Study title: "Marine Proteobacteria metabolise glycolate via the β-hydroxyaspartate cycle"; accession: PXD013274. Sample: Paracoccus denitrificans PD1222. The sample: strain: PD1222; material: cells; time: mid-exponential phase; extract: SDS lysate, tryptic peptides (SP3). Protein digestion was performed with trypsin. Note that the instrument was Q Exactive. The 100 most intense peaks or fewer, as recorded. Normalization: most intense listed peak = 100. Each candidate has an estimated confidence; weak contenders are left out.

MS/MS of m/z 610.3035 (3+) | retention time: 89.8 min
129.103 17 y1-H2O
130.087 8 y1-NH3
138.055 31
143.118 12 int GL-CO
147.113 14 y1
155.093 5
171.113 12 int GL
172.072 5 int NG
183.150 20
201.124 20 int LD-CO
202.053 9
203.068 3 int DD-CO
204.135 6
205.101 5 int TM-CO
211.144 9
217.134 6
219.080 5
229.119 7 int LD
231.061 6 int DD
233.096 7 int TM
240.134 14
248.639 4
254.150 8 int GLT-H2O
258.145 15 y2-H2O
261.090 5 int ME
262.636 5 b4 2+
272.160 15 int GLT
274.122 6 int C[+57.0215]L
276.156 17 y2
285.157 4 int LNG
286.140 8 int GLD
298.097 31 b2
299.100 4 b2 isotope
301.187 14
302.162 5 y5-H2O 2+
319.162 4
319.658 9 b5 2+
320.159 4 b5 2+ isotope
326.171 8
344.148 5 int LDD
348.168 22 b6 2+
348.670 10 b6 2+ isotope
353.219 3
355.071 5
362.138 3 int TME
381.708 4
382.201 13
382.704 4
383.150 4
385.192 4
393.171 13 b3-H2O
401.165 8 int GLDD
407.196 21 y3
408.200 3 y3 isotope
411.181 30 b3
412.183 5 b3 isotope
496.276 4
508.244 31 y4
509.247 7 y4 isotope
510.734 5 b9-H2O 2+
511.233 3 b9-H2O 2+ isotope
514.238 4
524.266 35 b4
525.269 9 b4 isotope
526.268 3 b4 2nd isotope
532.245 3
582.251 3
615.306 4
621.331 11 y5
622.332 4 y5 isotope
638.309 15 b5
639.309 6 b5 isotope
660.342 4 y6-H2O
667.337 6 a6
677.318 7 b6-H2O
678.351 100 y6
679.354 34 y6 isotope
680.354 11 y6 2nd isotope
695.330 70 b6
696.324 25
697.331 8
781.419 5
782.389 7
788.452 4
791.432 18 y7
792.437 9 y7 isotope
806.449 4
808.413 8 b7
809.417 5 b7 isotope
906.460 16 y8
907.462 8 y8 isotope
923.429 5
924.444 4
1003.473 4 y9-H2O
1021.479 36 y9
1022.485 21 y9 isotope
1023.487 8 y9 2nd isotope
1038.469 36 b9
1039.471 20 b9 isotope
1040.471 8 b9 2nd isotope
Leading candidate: HC[+57.0215]LLNGLDDIGLTMEK
Estimated probability: 0.99
Monoisotopic mass: 1827.8859 Da
Intensity explained: 79%
Cleavages seen: 14 of 15
Species: Paracoccus denitrificans
Measured neutral mass: 1827.889 Da